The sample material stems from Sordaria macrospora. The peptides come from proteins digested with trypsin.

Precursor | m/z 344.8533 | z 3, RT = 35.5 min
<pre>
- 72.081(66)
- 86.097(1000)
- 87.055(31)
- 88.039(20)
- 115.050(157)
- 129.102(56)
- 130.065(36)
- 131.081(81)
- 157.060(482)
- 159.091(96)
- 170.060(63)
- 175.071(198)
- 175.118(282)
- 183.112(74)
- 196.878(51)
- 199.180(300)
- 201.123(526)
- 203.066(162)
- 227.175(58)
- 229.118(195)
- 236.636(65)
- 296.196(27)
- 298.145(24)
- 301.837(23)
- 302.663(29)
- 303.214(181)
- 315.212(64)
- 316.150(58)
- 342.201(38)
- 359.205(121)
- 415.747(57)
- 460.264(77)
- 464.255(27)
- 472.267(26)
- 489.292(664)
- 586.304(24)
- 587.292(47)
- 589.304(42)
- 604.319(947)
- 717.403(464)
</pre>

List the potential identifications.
{"DSIAVSRER": 0.90}

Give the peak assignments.
y(1)+ at 175.118, y(3)+ at 460.264, y(6)+ at 717.403, y(6)++ at 359.205, y(7)++ at 415.747, b(2)+ at 203.066, b(3)+ at 316.150, a(1)+ at 88.039, a(2)+ at 175.071, imm(V) at 72.081, imm(L/I) at 86.097